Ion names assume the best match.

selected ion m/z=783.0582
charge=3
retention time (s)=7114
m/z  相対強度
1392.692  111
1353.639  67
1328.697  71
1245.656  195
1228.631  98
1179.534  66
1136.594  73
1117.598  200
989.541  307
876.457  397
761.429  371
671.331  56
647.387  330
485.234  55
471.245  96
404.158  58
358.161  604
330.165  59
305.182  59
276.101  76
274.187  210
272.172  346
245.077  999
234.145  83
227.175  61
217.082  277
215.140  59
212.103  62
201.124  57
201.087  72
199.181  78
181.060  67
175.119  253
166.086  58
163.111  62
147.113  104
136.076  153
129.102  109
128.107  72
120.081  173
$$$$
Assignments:
175.119	y1
274.187	y2
647.387	y5
761.429	y6
876.457	y7
989.541	y8
1117.598	y9
1245.656	y10
1392.692	y11
245.077	b2
358.161	b3
471.245	b4
671.331	b6
1228.631	y10-NH3
1328.697	y11-CH4SO
217.082	a2
330.165	a3
199.181	int. LL-CO
201.087	int. AE
212.103	int. NP
227.175	int. LL
276.101	int. M(+15.99)Q
404.158	int. M(+15.99)QQ
485.234	int. QQLD
136.076	imm. Y
Match: DELLAEANVM(+15.99)QQLDNPYIVR - near certain, 99%
Theoretical neutral mass: 2346.1526 Da | Precursor error: +0.1 ppm | Intensity explained: 78% | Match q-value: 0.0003 | Taxon: Homo sapiens

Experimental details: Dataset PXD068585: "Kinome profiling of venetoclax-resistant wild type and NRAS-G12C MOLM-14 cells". The sample is from Homo sapiens. Recorded for this sample: strain: MOLM-14; material: cells; genotype: NRAS G12C; extract: multiplexed kinase inhibitor bead enrichment. Peptides were generated by digestion with trypsin. For these measurements the instrument was Q Exactive HF and fragmentation was done by HCD.